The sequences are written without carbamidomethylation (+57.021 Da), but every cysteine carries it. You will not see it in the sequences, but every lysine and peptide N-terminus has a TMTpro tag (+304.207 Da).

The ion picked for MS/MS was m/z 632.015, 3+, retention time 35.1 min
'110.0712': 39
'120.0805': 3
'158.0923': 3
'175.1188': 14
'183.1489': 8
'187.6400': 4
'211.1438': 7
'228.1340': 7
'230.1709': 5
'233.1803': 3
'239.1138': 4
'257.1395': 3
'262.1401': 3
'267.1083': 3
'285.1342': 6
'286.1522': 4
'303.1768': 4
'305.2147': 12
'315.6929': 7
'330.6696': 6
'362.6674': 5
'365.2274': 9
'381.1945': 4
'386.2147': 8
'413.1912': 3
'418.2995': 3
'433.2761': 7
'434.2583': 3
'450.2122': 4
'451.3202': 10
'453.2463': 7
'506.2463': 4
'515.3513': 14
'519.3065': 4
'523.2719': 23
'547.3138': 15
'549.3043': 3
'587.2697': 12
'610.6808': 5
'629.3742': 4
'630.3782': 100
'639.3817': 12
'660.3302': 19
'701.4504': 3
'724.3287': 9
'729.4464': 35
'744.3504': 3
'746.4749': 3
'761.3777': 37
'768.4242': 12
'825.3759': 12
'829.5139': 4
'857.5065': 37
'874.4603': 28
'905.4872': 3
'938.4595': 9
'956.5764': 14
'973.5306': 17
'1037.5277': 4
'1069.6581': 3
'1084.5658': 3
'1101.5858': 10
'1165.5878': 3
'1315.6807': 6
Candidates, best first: {"PIDVQVITHHM[Oxidation]QR": 0.99}
Modifications: oxidation on M11
Bond coverage: 11 of 12
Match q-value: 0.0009
Fragment assignments: 110.0712: imm H, 158.0923: y1-NH3, 175.1188: y1, 228.1340: VQ internal, 239.1138: TH internal, 286.1522: y2-NH3, 303.1768: y2, 305.2147: cleaved tag, 330.6696: y5-CH4SO++, 362.6674: y5++, 381.1945: y6-CH4SO++, 386.2147: y3-CH4SO, 413.1912: y6++, 450.2122: y3, 515.3513: b2, 523.2719: y4-CH4SO, 587.2697: y4, 610.6808: precursor-CH4SO+++, 630.3782: b3, 660.3302: y5-CH4SO, 701.4504: a4, 724.3287: y5, 729.4464: b4, 761.3777: y6-CH4SO, 825.3759: y6, 829.5139: a5, 857.5065: b5, 874.4603: y7-CH4SO, 938.4595: y7, 956.5764: b6, 973.5306: y8-CH4SO, 1037.5277: y8, 1069.6581: b7, 1101.5858: y9-CH4SO, 1165.5878: y9, 1315.6807: y11-CH4SO

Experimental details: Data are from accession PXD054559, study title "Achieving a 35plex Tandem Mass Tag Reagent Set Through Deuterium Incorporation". In terms of species, the sample is from Homo sapiens. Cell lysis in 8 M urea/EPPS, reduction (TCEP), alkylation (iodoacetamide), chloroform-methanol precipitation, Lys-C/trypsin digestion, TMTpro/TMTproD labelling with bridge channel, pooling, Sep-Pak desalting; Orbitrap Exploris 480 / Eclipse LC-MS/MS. Sample details: material: cells. The sample was digested using trypsin. The spectra were recorded with HCD fragmentation.